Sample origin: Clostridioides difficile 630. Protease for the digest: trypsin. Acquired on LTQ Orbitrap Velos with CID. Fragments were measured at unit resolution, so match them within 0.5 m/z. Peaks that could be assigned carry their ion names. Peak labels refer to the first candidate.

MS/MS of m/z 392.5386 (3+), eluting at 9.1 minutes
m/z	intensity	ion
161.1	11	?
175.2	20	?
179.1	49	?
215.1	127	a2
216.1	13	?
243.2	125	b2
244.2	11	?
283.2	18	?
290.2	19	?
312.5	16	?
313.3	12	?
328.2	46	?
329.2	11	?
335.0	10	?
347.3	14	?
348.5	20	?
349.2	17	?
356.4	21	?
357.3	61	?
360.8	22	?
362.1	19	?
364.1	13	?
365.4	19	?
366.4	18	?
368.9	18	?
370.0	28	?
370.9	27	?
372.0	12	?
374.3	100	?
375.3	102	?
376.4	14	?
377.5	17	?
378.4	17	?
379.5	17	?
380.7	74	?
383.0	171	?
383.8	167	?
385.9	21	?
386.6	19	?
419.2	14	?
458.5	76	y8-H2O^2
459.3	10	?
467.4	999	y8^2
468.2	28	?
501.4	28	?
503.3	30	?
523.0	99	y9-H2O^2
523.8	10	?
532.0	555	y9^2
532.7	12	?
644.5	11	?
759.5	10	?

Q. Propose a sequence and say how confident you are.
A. IEGSNKKEDR, probability 0.99

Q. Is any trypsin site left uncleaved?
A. The peptide has 2, after K6 and K7.